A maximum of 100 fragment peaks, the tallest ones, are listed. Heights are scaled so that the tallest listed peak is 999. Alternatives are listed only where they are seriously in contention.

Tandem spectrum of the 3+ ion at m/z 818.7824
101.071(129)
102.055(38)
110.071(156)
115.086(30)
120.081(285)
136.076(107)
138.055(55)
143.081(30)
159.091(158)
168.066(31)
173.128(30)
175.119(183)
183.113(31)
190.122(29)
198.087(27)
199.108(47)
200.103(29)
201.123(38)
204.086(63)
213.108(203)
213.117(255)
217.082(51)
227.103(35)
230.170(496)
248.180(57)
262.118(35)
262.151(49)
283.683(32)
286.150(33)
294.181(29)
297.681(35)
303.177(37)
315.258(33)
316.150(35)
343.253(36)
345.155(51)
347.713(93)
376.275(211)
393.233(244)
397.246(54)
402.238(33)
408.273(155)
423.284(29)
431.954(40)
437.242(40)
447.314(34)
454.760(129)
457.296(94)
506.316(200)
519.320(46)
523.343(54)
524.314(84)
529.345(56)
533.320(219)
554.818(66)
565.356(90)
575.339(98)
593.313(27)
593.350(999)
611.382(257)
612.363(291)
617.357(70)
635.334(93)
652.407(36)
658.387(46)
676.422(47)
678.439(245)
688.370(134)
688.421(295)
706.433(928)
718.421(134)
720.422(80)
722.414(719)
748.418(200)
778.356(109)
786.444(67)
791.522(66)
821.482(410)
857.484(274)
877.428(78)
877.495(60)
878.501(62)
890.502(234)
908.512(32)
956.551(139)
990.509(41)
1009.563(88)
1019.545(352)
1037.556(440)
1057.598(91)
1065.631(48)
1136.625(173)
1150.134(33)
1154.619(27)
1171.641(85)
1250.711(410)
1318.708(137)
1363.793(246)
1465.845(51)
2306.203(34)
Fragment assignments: 722.414 [b(4)], 230.170 [intact tag], 1037.556 [b(7)], 821.482 [b(5)], 1019.545 [b(7)-H2O], 120.081 [imm. F], 857.484 [y(7)], 890.502 [b(6)-H2O], 175.119 [y(1)], 1136.625 [b(8)], 110.071 [imm. H], 956.551 [y(8)], 1318.708 [y(11)], 454.760 [b(6)++], 101.071 [imm. Q], 457.296 [b(2)], 1057.598 [y(9)], 1009.563 [a(7)], 1171.641 [y(10)], 786.444 [y(6)], 529.345 [y(4)], 658.387 [y(5)], 990.509 [y(17)-H2O++], 102.055 [imm. E], 303.177 [y(2)], 343.253 [b(1)], 297.681 [b(3)++], 316.150 [int(VSE)], 315.258 [a(1)], 402.238 [b(5)-H2O++], 286.150 [y(2)-NH3], 908.512 [b(6)], 1154.619 [y(10)-NH3]
Candidates:
#1 (tmt)-LNHQVSEVFNTVAQELLQR, 0.99
Mods: a TMT 6/10/11-plex tag on the N-terminus | Elemental formula: C105[13C]4H177N30[15N]O33 | Matched intensity: 38% | Bond coverage: 17 of 18 | Taxon: Homo sapiens

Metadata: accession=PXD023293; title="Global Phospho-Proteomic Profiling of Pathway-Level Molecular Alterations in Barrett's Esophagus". In terms of species, the sample is from Homo sapiens. Recorded for this sample: material: esophageal biopsy; multiplexed: Barrett's esophagus, paired adjacent normal and non-Barrett's control biopsies. Proteins were digested with trypsin. Recorded on Q Exactive HF-X. Where isotope peaks gave a fragment's charge, it was converted to its singly charged m/z.